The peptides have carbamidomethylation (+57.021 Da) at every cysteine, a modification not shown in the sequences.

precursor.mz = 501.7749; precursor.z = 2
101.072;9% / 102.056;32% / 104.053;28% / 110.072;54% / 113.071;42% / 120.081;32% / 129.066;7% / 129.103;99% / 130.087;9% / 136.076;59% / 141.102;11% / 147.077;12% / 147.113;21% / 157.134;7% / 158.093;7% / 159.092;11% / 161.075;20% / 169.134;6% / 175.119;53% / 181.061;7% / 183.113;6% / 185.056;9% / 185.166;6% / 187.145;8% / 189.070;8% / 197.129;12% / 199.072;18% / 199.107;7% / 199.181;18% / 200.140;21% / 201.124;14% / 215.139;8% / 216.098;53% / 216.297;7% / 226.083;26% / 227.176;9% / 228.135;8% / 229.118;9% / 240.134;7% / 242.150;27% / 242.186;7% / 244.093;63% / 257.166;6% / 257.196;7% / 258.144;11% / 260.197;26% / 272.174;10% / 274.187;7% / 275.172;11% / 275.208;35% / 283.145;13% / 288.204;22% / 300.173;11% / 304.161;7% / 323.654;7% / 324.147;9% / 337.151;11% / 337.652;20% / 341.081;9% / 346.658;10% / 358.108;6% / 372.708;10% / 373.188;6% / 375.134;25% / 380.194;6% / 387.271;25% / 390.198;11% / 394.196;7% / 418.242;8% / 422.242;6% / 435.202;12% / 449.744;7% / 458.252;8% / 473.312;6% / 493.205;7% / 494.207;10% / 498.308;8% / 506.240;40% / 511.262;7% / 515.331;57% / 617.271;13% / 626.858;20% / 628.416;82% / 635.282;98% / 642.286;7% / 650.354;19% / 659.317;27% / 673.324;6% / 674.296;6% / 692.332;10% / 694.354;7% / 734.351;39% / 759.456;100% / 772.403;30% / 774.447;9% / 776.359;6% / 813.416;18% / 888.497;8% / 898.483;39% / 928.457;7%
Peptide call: NEMLQVLR (0.99)
Modifications: none; Chemical formula: C42H75N13O13S; Error: +2.4 ppm; Explained intensity: 32%; Bond coverage: 7 of 7; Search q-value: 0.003; Protein: Calcineurin B homologous protein 2 (Chp2, Q9D869); Residues: 134-141; Organism: Mus musculus
Annotated peaks:
imm(Q) 101.07
imm(E) 102.06
imm(M) 104.05
y1-NH3 158.09
y1 175.12
a2 216.10
b2-H2O 226.08
b2 244.09
y2 288.20
b3-NH3 358.11
int MLQ 373.19
b3 375.13
y3 387.27
y4-NH3 498.31
y4 515.33
y5 628.42
y6 759.46
y7 888.50

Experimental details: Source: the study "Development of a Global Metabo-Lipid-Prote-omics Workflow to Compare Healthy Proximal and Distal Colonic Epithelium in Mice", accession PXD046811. Source organism: Mus musculus. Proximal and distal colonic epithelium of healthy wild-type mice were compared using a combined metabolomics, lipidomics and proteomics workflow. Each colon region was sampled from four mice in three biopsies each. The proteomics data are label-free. Recorded for this sample: genotype: wild type; health: healthy. Protease: trypsin. The instrument in this experiment was Q Exactive HF-X; ions were fragmented by HCD.